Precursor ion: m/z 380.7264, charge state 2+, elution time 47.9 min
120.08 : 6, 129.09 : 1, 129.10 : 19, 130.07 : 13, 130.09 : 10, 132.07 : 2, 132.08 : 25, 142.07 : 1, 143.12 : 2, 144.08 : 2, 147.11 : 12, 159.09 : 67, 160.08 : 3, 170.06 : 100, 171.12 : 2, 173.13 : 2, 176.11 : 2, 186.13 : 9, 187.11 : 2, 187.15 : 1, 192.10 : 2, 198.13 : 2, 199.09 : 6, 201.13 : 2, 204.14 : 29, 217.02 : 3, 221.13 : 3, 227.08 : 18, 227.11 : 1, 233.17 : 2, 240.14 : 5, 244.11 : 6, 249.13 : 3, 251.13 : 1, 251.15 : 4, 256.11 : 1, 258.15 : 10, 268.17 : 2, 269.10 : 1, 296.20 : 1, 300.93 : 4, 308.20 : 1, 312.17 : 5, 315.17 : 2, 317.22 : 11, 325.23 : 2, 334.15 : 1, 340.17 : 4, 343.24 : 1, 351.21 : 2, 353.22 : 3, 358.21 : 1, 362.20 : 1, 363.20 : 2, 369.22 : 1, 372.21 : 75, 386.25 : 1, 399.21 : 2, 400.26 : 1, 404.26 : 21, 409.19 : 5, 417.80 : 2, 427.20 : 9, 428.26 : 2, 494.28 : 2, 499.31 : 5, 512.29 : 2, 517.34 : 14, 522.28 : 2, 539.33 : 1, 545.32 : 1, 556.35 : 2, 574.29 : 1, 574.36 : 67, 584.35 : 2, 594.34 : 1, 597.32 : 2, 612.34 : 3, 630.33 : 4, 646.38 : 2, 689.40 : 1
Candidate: WGLSLGK, probability 0.99
PTMs: none | Error: +13.6 ppm | Intensity explained: 56% | Cleavages seen: 6 of 6 | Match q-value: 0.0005 | Neutral mass: 759.438 Da | Order not fixed by the main ion series: none
Matched peaks: [(372.21, "precursor-NH3++"), (159.09, "Imm-W"), (574.36, "y(6)"), (204.14, "y(2)"), (404.26, "y(4)"), (129.10, "y(1)-H2O"), (517.34, "y(5)"), (147.11, "y(1)"), (317.22, "y(3)"), (130.09, "y(1)-NH3"), (258.15, "internal GLS"), (186.13, "y(2)-H2O"), (244.11, "b(2)"), (240.14, "internal GLS-H2O"), (187.11, "y(2)-NH3"), (556.35, "y(6)-H2O"), (173.13, "internal LS-CO"), (143.12, "internal GL-CO"), (201.13, "internal LS"), (171.12, "internal GL"), (386.25, "y(4)-H2O")]

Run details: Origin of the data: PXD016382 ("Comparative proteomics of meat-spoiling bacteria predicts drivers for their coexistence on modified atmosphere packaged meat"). Experimental condition: material: bacterial cells; medium: meat simulation medium; time: exponential growth phase. Digestion of the proteins employed trypsin. The peptide ions were fragmented by HCD; the mass spectrometer was Q Exactive HF-X.